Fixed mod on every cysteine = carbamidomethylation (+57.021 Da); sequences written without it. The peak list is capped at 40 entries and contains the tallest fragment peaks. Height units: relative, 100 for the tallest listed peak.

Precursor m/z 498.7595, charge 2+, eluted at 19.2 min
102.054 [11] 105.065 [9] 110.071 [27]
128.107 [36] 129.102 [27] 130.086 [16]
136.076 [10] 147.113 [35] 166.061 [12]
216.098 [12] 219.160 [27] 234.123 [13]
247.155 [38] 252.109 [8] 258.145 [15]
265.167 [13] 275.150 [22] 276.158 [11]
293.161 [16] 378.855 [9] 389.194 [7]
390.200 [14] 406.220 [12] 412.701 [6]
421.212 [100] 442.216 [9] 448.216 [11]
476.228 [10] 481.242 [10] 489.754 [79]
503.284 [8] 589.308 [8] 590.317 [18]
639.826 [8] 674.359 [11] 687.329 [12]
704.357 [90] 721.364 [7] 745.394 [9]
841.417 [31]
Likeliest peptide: (ac)-LHNSLNEK
ID confidence: almost certain, 99%
Mods: acetylation on the N-terminus; Chemical formula: C42H69N13O15; Precursor mass error: +0.8 ppm; Share of listed intensity explained: 76%; Species: Homo sapiens; Precursor neutral mass: 995.504 Da; Order not shown by the fragments: none
Annotated peaks: {"102.054": "Imm-E", "110.071": "Imm-H", "128.107": "a1", "129.102": "y1-H2O", "130.086": "y1-NH3", "147.113": "y1", "252.109": "internal HN", "258.145": "y2-H2O", "265.167": "a2", "275.150": "b2-H2O", "276.158": "y2", "293.161": "b2", "389.194": "b3-H2O", "390.200": "y3", "412.701": "y7-NH3 2+", "421.212": "y7 2+", "476.228": "b4-H2O", "489.754": "precursor-H2O 2+", "503.284": "y4", "589.308": "b5-H2O", "590.317": "y5", "687.329": "y6-NH3", "704.357": "y6", "721.364": "b6", "841.417": "y7"}

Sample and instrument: Species sampled: Homo sapiens. Protein cleavage by trypsin. Fragmentation was carried out by HCD.